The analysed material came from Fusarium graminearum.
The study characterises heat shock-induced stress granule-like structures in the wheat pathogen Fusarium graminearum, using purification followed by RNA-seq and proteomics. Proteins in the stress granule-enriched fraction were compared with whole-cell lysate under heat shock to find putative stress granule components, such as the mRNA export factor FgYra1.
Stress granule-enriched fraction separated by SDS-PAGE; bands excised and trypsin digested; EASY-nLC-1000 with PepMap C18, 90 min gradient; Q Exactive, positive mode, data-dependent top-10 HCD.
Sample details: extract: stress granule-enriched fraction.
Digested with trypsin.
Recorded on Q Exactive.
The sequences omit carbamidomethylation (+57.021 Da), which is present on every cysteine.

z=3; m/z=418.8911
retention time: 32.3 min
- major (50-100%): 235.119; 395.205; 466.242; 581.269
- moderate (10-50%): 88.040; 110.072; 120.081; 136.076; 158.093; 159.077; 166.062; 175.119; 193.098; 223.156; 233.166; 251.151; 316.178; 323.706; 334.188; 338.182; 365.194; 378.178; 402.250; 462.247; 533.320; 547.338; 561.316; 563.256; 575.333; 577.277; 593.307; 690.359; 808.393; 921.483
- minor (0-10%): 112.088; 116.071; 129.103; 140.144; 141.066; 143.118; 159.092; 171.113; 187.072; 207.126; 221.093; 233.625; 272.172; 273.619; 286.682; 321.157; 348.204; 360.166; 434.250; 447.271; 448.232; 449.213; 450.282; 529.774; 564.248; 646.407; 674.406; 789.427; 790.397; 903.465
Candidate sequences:
  VPHLGGIDAGYR (0.99)
Modified residues: none
Chemical formula: C56H87N17O16
Calculated monoisotopic mass: 1253.6517 Da
Share of listed intensity explained: 77%
Source protein: AB hydrolase-1 domain-containing protein (FUG_LOCUS89299, A0A2H3HI74)
Protein positions: 9-20
Species: Gibberella zeae
Neutral mass: 1253.651 Da
Order not fixed by the main ion series: V1-P2
Assignments:
* 395.205 = y3
* 466.242 = y4
* 581.269 = y5
* 235.119 = int PH
* 175.119 = y1
* 561.316 = b6
* 110.072 = immonium H
* 159.077 = int DA-CO
* 136.076 = immonium Y
* 462.247 = int PHLGG
* 251.151 = int HL
* 921.483 = y9
* 808.393 = y8
* 193.098 = int GY-CO
* 158.093 = y1-NH3
* 88.040 = immonium D
* 533.320 = a6
* 223.156 = int HL-CO
* 338.182 = y2
* 334.188 = b3
* 365.194 = int HLGG
* 316.178 = b3-H2O
* 563.256 = y5-H2O
* 378.178 = y3-NH3
* 575.333 = int PHLGGI
* 187.072 = int DA
* 789.427 = b8
* 207.126 = int PH-CO
* 674.406 = b7
* 321.157 = y2-NH3
* 646.407 = a7
* 143.118 = int LG-CO
* 448.232 = y4-H2O
* 348.204 = int PHL
* 449.213 = y4-NH3
* 529.774 = y10^2
* 221.093 = int GY
* 903.465 = y9-H2O
* 564.248 = y5-NH3
* 171.113 = int LG
* 233.625 = y4^2
* 447.271 = b4
* 112.088 = immonium R-NH3